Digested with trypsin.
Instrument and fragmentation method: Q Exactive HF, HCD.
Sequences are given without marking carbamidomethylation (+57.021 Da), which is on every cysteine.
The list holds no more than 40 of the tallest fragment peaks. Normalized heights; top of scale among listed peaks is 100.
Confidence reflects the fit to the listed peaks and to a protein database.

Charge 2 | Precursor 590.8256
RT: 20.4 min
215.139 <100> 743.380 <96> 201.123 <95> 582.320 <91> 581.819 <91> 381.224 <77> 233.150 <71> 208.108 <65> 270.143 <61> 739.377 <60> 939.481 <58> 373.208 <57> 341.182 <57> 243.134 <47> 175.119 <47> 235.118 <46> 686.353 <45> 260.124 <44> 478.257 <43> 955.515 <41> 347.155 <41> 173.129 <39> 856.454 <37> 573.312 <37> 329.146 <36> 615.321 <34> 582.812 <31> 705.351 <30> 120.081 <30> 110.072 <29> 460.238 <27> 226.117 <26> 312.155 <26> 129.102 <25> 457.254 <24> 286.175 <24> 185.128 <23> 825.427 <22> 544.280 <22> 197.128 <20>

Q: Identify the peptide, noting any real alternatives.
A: QPVLGAASPQGR
P(correct): 99%
Also possible: none in contention

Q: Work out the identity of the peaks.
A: 175.119: y1+ | 208.108: b2-H2O+ | 226.117: b2+ | 457.254: y4+ | 478.257: b5-NH3+ | 544.280: y5+ | 581.819: precursor-H2O++ | 582.320: precursor-NH3++ | 615.321: y6+ | 686.353: y7+ | 743.380: y8+ | 856.454: y9+ | 955.515: y10+